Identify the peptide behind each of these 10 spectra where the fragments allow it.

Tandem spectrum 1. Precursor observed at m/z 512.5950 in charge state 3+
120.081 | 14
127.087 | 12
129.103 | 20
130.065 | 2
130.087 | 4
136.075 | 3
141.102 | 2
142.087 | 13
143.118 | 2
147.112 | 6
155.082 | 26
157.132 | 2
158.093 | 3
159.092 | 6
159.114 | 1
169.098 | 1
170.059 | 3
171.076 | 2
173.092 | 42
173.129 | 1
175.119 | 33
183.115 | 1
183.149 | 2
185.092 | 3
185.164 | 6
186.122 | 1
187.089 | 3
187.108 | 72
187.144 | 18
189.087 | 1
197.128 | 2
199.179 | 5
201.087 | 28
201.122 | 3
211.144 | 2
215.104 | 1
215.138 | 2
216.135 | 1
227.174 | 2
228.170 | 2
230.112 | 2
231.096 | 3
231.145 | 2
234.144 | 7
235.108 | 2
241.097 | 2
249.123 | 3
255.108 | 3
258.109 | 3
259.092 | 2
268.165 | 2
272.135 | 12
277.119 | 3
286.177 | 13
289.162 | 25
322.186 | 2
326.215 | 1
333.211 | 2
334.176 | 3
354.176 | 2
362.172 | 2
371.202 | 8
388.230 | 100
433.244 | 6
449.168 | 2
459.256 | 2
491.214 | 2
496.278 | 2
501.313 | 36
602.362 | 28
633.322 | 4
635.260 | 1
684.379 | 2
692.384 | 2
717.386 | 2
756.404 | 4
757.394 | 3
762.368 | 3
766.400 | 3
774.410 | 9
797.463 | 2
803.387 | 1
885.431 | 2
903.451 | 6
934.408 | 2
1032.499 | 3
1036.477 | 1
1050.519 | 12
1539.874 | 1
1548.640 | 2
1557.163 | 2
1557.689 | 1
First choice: AEVK(+58.01)FEGDTLVNR - 0.70
Peak annotations: 388.23 [y3+], 173.09 [a2+], 501.31 [y4+], 175.12 [y1+], 201.09 [b2+], 602.36 [y5+], 289.16 [y2+], 187.14 [internal TL-CO], 120.08 [Imm-F], 286.18 [internal VK(+58.01)], 1050.52 [y9+], 272.14 [y2-NH3+], 774.41 [y7+], 371.20 [y3-NH3+], 903.45 [y8+], 433.24 [internal VK(+58.01)F], 756.40 [y7-H2O+], 633.32 [b5+], 334.18 [internal K(+58.01)F], 277.12 [internal FE], 158.09 [y1-NH3+], 762.37 [b6+], 249.12 [internal FE-CO], 215.14 [internal TL], 717.39 [y6+], 934.41 [b8+], 197.13 [internal TL-H2O], 449.17 [internal FEGD]

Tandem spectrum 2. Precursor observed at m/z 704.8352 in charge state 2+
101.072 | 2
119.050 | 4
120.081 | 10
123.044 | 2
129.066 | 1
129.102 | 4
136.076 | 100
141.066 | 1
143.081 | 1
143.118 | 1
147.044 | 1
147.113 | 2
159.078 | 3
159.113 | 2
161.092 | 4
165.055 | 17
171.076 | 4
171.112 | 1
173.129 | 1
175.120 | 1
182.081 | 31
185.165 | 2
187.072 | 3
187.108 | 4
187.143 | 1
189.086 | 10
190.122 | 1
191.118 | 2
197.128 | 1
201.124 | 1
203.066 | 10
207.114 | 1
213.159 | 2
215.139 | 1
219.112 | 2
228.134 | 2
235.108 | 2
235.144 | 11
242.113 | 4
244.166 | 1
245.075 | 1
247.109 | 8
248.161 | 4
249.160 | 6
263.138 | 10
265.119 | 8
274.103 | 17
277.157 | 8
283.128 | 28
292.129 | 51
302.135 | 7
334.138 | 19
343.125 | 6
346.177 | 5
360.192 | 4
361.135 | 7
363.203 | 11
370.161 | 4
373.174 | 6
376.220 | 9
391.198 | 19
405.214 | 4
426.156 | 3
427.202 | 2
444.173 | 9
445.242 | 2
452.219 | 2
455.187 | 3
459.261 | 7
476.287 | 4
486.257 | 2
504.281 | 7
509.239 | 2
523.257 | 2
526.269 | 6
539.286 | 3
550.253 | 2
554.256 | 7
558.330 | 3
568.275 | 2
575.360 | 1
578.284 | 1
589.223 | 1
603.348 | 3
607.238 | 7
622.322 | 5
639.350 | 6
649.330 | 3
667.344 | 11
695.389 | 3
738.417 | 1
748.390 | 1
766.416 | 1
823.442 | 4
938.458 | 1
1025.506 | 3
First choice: GAYVYLVSDASTY - 0.99
Modified residues: none; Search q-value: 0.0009; Residues whose order the peaks leave open: G1-A2, S8-A10
Peak annotations: 136.08 [Imm-Y], 292.13 [b3+], 182.08 [y1+], 283.13 [y2+], 391.20 [b4+], 274.10 [internal SDA], 667.34 [b6+], 363.20 [a4+], 235.14 [internal YV-CO], 263.14 [internal YV], 203.07 [internal SD], 189.09 [internal ST], 376.22 [internal VYL], 277.16 [internal YL], 265.12 [y2-H2O+], 361.14 [internal SDAS], 302.14 [internal VSD], 554.26 [b5+], 373.17 [internal VSDA], 526.27 [a5+], 249.16 [internal YL-CO], 639.35 [a6+], 161.09 [internal ST-CO], 370.16 [y3+], 171.08 [internal ST-H2O], 187.11 [internal VS], 187.07 [internal DA], 649.33 [b6-H2O+], 539.29 [internal YVYL], 159.08 [internal AS], 213.16 [internal LV], 185.17 [internal LV-CO], 235.11 [internal AY], 101.07 [a2+], 159.11 [internal VS-CO], 129.07 [b2+], 141.07 [internal AS-H2O], 207.11 [internal AY-CO], 738.42 [a7+], 766.42 [b7+]

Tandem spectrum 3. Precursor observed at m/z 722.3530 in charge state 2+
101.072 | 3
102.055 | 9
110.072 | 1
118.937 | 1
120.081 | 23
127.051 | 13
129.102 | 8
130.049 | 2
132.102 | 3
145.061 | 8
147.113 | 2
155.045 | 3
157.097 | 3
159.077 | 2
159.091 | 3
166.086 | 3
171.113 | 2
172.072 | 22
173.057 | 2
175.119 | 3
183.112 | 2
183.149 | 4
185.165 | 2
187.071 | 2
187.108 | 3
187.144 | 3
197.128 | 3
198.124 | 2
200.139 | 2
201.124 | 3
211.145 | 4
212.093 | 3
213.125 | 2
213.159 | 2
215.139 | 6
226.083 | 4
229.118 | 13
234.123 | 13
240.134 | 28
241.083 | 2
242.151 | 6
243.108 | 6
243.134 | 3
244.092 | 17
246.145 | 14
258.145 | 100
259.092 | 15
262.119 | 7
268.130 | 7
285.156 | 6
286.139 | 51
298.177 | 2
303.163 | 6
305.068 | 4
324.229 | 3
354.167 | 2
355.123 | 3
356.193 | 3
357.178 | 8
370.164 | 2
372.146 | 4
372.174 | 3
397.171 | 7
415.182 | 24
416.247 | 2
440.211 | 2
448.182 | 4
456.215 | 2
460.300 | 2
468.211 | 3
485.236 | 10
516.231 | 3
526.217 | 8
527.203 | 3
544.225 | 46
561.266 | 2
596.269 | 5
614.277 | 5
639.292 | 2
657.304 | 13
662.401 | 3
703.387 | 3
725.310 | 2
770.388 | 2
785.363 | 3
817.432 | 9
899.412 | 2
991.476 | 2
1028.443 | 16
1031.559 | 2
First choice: (+57.02)-DLEELQNEIGNI - 0.85
Modified residues: carbamidomethylation on the N-terminus; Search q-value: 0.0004; Residues whose order the peaks leave open: none
Peak annotations: 258.15 [a2+], 286.14 [b2+], 544.23 [b4+], 415.18 [b3+], 172.07 [internal GN], 244.09 [internal NE], 1028.44 [b8+], 259.09 [internal EE], 246.15 [y2+], 657.30 [b5+], 229.12 [y2-NH3+], 485.24 [internal ELQN], 102.06 [Imm-E], 145.06 [a1+], 357.18 [internal NEI], 526.22 [b4-H2O+], 268.13 [b2-H2O+], 397.17 [b3-H2O+], 285.16 [y3-H2O+], 242.15 [internal LQ], 215.14 [internal LE-CO], 243.11 [internal QN], 303.16 [y3+], 226.08 [internal NE-H2O], 101.07 [Imm-Q], 785.36 [b6+], 243.13 [internal LE], 372.17 [internal LEE], 132.10 [y1+], 516.23 [a4+], 356.19 [internal LQN], 354.17 [internal LEE-H2O], 241.08 [internal EE-H2O], 639.29 [b5-H2O+], 899.41 [b7+], 416.25 [y4+], 171.11 [internal IG], 173.06 [b1+]

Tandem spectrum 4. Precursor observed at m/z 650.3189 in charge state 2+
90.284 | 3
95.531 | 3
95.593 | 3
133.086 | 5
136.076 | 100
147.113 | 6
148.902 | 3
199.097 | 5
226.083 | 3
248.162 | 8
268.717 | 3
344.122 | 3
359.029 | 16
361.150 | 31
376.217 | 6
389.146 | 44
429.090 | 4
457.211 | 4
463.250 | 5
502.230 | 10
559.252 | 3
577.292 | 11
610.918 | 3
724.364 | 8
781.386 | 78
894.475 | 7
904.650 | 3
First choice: QNYLGFNSGATK - 0.99
Modified residues: none; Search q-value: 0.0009; Residues whose order the peaks leave open: Q1-Y3, G9-A10
Peak annotations: 136.08 [Imm-Y], 781.39 [y8+], 389.15 [b3-NH3+], 577.29 [y6+], 502.23 [b4-NH3+], 248.16 [y2+], 724.36 [y7+], 894.48 [y9+], 376.22 [y4+], 147.11 [y1+], 463.25 [y5+], 559.25 [b5-NH3+], 226.08 [b2-NH3+]

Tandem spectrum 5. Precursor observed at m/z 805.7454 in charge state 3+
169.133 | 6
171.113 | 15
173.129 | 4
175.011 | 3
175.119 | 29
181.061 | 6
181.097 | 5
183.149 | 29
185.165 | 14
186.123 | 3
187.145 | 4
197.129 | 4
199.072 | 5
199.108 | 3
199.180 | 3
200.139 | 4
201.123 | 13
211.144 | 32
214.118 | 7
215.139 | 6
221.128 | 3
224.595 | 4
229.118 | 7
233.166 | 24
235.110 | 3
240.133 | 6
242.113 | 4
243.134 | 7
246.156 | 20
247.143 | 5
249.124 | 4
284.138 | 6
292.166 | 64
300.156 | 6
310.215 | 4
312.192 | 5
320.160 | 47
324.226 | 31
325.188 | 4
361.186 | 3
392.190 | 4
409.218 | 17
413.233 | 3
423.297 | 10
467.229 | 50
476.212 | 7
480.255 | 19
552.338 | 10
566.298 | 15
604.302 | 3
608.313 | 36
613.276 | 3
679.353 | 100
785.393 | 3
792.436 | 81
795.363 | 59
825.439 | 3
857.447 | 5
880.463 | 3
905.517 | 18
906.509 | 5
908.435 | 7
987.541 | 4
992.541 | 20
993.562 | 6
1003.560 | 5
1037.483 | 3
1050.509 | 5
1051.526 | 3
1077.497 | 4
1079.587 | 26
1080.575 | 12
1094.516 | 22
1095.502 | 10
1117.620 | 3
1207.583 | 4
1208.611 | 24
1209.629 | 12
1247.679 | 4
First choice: (+57.02)-VYFVNDIEGIESSLLAQAYAR - 0.75
Peak annotations: 679.35 [y6+], 792.44 [y7+], 292.17 [a2+], 795.36 [b6+], 467.23 [b3+], 320.16 [b2+], 608.31 [y5+], 175.12 [y1+], 1079.59 [y10+], 1208.61 [y11+], 1094.52 [b9+], 992.54 [y9+], 246.16 [y2+], 480.26 [y4+], 905.52 [y8+], 409.22 [y3+], 171.11 [internal GI], 566.30 [b4+], 201.12 [internal SL], 243.13 [internal IE], 229.12 [internal DI], 908.44 [b7+], 476.21 [internal FVND], 214.12 [internal VN], 215.14 [internal IE-CO], 300.16 [internal IEG], 247.14 [internal FV], 392.19 [y3-NH3+], 173.13 [internal SL-CO], 1207.58 [b10+], 1077.50 [b9-NH3+], 361.19 [internal FVN], 1037.48 [b8+], 186.12 [internal VN-CO]

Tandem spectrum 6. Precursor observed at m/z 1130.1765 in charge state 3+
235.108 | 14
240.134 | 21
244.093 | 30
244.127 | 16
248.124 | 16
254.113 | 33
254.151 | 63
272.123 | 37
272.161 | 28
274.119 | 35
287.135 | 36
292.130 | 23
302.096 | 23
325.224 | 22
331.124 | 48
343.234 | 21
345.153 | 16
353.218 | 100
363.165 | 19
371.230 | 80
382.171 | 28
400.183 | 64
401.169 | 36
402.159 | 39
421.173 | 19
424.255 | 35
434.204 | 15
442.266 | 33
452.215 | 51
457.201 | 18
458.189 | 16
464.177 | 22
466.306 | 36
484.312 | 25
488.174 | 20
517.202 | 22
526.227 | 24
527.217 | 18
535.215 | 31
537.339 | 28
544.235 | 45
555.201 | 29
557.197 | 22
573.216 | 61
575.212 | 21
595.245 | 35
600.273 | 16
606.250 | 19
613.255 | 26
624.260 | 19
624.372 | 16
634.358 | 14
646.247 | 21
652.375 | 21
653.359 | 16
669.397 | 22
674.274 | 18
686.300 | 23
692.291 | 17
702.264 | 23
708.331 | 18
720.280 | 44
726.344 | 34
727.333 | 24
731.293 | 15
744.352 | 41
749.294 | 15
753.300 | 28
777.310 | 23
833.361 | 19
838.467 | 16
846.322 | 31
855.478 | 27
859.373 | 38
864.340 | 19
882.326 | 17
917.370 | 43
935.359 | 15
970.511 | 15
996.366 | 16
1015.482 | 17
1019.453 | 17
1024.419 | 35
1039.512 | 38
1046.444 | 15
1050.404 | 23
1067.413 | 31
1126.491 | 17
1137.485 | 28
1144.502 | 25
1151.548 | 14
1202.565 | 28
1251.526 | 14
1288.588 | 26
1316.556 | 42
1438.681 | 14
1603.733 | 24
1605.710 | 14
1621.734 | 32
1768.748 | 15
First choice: IASVLANWDSYSQDAPSSQGSSIN(+0.98)GVEGDFGSAA - 0.85
Modified residues: deamidation on N24; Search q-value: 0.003; Residues whose order the peaks leave open: I1-S3, A6-N7, S10-A15, P16-S22, N24-V26, G28-D29, F30-G31, S32-A34
Peak annotations: 353.22 [b4-H2O+], 371.23 [b4+], 400.18 [internal PSSQ], 254.15 [b3-H2O+], 452.22 [y5+], 331.12 [internal SQD], 544.24 [internal PSSQGS], 402.16 [internal SQDA], 1039.51 [b10-H2O+], 272.12 [internal PSS], 401.17 [internal N(+0.98)GVE], 466.31 [b5-H2O+], 287.14 [y4-H2O+], 274.12 [internal FGS-H2O], 1024.42 [y11+], 254.11 [internal PSS-H2O], 1621.73 [b15+], 1137.49 [y12+], 1202.57 [b11-H2O+], 537.34 [b6-H2O+], 753.30 [y8+], 272.16 [b3+], 855.48 [b8+], 484.31 [b5+], 1603.73 [b15-H2O+], 292.13 [internal FGS], 302.10 [internal EGD], 669.40 [b7+], 652.38 [b7-NH3+], 343.23 [a4+], 363.17 [internal FGSA], 624.26 [y7+], 606.25 [y7-H2O+], 457.20 [internal PSSQG], 248.12 [y3+], 434.20 [y5-H2O+], 970.51 [b9+]

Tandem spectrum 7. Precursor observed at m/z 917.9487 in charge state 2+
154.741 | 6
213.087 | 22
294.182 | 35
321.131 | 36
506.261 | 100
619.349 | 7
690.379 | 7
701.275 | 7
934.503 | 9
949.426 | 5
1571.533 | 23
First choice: ISPDN(+0.98)GSTQPFAIPDFK - 0.85
Modified residues: deamidation on N5; Residues whose order the peaks leave open: I1-Q9, P10-F11, P14-D15, F16-K17
Peak annotations: 506.26 [y4+], 294.18 [y2+], 213.09 [internal PD], 934.50 [y8+], 690.38 [y6+], 619.35 [y5+]

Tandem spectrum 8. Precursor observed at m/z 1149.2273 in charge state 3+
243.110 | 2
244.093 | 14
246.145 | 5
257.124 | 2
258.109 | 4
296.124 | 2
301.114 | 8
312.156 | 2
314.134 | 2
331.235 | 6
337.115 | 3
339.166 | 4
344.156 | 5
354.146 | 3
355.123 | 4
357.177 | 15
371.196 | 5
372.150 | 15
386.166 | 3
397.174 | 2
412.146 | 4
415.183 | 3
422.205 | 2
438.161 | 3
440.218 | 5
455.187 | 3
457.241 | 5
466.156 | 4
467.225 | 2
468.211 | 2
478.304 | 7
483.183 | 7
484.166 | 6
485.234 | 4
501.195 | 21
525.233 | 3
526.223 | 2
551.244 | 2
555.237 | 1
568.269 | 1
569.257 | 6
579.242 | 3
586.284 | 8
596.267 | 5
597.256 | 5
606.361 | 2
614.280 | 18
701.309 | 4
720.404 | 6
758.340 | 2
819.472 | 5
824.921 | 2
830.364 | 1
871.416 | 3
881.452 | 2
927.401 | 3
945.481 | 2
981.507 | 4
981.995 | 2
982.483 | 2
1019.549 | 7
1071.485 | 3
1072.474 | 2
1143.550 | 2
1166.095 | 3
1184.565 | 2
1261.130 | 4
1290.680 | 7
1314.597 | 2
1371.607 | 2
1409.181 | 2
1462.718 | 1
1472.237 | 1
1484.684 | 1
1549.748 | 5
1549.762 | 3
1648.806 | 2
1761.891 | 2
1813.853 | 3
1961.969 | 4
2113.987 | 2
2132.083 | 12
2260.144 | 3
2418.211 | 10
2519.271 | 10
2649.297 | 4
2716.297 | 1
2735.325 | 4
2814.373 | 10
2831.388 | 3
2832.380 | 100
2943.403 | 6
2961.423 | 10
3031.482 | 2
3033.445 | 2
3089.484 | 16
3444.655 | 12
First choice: IN(+0.98)QGAEPSETSAQGIAEIVSGDRDAEVNQFLAK - 0.90 or INQ(+0.98)GAEPSETSAQGIAEIVSGDRDAEVNQFLAK - 0.05
The site of the modification is ambiguous.
Modified residues: deamidation on N2; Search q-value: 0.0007; Residues whose order the peaks leave open: I1-Q3, G4-A5, S8-E9, A16-E17, G21-D22, R23-D24, A25-E26, L31-K33
Peak annotations (first sequence): 2832.38 [y27+], 614.28 [b6+], 3089.48 [y30+], 357.18 [b3+], 372.15 [internal N(+0.98)QGA], 244.09 [internal N(+0.98)Q], 2132.08 [y20+], 2418.21 [y23+], 2961.42 [y28+], 2814.37 [y27-H2O+], 2519.27 [y24+], 301.11 [internal N(+0.98)QG], 586.28 [a6+], 1290.68 [y11+], 478.30 [y4+], 1019.55 [y9+], 2943.40 [y28-H2O+], 720.40 [y6+], 331.24 [y3+], 597.26 [b6-NH3+], 596.27 [b6-H2O+], 344.16 [internal SAQG], 457.24 [a5+], 819.47 [y7+], 1961.97 [y18+], 258.11 [internal GAE], 485.23 [b5+], 339.17 [b3-H2O+], 981.51 [y18++], 2735.33 [y26+], 1549.76 [y14+], 415.18 [internal PSET], 2260.14 [y21+], 927.40 [b9+], 386.17 [internal QGAE], 1166.10 [y22++], 467.23 [b5-H2O+], 397.17 [b4-NH3+], 468.21 [b5-NH3+], 1648.81 [y15+], 314.13 [internal EPS], 296.12 [internal EPS-H2O], 243.11 [internal NQ], 1314.60 [b13+], 606.36 [y5+], 881.45 [y16++], 824.92 [y15++], 257.12 [internal QGA], 1143.55 [p-NH3+++], 1371.61 [b14+], 1761.89 [y16+], 1462.72 [y13+], 1472.24 [y28-H2O++], 1484.68 [b15+]

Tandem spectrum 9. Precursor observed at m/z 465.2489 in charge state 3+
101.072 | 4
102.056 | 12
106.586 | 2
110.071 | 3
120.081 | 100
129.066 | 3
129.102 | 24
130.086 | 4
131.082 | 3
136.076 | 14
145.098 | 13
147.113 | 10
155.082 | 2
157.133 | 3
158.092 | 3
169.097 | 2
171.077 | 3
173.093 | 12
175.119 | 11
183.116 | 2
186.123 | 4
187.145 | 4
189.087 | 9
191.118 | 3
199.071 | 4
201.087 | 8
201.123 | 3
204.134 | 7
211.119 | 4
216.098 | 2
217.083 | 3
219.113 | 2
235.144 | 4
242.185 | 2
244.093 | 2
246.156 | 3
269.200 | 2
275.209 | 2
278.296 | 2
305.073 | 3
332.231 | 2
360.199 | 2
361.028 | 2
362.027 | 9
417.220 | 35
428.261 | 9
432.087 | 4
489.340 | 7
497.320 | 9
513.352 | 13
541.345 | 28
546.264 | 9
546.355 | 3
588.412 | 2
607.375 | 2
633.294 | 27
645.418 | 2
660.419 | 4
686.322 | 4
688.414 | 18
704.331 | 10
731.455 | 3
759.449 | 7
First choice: ARVTIFASEGNAR selected as M+2 - 0.90
Modified residues: none; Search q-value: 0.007; Residues whose order the peaks leave open: A1-T4
Peak annotations: 120.08 [Imm-F], 417.22 [y4+], 541.35 [b5+], 633.29 [y6+], 688.41 [b6+], 513.35 [a5+], 102.06 [Imm-E], 175.12 [y1+], 704.33 [y7+], 546.26 [y5+], 189.09 [internal SE-CO], 428.26 [b4+], 759.45 [b7+], 660.42 [a6+], 199.07 [internal SE-H2O], 211.12 [b2-NH3+], 686.32 [y7-H2O+], 731.46 [a7+], 158.09 [y1-NH3+], 191.12 [internal FA-CO], 217.08 [internal SE], 201.12 [internal VT], 246.16 [y2+], 219.11 [internal FA], 360.20 [y3+]

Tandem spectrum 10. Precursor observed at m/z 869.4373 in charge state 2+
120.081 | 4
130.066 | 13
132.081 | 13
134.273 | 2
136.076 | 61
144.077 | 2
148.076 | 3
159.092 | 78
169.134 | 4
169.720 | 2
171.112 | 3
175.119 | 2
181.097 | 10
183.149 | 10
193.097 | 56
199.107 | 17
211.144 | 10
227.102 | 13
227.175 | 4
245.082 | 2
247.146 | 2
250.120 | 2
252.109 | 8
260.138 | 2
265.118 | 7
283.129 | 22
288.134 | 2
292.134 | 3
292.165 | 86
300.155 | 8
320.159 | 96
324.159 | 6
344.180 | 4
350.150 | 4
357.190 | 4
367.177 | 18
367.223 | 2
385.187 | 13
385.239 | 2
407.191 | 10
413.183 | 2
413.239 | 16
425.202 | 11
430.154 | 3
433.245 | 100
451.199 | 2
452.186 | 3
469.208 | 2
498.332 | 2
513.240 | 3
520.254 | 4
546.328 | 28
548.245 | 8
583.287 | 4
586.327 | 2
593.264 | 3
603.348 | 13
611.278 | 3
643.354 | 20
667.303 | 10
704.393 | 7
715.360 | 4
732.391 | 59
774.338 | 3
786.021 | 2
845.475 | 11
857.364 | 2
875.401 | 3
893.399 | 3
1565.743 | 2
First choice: (+57.02)-YVLLGEIPEPTWYT - 0.75
Peak annotations: 433.25 [b3+], 320.16 [b2+], 292.17 [a2+], 159.09 [Imm-W], 136.08 [Imm-Y], 732.39 [b6+], 193.10 [a1+], 546.33 [b4+], 283.13 [y2+], 367.18 [internal PTW-H2O], 199.11 [internal PT], 413.24 [internal LLGE], 227.10 [internal PE], 603.35 [b5+], 385.19 [internal PTW], 425.20 [internal PEPT], 845.48 [b7+], 667.30 [y5+], 211.14 [internal IP], 181.10 [internal PT-H2O], 183.15 [internal IP-CO], 300.16 [internal LGE], 548.25 [internal PTWY], 265.12 [y2-H2O+], 704.39 [a6+], 350.15 [internal WY], 227.18 [internal LL], 611.28 [internal PEPTW], 774.34 [internal PEPTWY], 893.40 [y7+], 171.11 [internal LG], 875.40 [y7-H2O+], 288.13 [internal TW], 260.14 [internal TW-CO], 469.21 [y3+], 451.20 [y3-H2O+]

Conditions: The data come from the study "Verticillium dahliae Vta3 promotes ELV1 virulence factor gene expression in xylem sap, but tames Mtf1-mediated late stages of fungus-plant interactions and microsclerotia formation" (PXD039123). The sample was prepared from Verticillium dahliae JR2. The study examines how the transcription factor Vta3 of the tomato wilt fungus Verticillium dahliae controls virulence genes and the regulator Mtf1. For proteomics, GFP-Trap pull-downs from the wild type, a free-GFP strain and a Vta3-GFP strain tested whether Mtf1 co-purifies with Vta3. Digest: trypsin. Spectra from Q Exactive HF. The software merged each recognised isotope cluster into one peak at charge 1.